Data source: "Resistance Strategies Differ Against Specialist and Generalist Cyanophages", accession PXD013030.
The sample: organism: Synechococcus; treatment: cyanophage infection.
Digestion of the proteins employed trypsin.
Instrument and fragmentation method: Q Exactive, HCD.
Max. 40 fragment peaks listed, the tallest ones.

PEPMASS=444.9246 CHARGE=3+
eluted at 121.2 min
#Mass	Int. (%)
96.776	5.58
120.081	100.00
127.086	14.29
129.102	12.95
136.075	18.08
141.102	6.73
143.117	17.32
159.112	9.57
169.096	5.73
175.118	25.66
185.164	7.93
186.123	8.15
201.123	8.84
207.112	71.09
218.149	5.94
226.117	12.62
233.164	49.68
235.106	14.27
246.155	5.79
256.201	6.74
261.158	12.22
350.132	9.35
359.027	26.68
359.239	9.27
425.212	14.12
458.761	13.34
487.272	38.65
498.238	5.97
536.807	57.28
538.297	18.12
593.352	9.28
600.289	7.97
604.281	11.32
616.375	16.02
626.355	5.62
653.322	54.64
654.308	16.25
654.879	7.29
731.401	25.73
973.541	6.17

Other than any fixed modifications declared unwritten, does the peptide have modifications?
Yes, this peptide carries carbamidomethylation on K5.

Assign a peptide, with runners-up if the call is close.
1. FLVGK[+57.0215]DGTVIAR [good, 90%]

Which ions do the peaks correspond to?
immonium F = 120.081, y1 = 175.118, TV internal = 201.123, a2 = 233.164, y2 = 246.155, b2 = 261.158, y3 = 359.239, y8(2+) = 458.761, y9(2+) = 487.272, y10(2+) = 536.807, y11(2+) = 593.352, y6 = 616.375, y7 = 731.401, y9 = 973.541

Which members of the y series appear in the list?
y1, y2, y3, y6, y7, y8, y9, y10 and y11.

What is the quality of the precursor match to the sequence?
Calculation gives m/z 444.9260, hence an error of -3.1 ppm.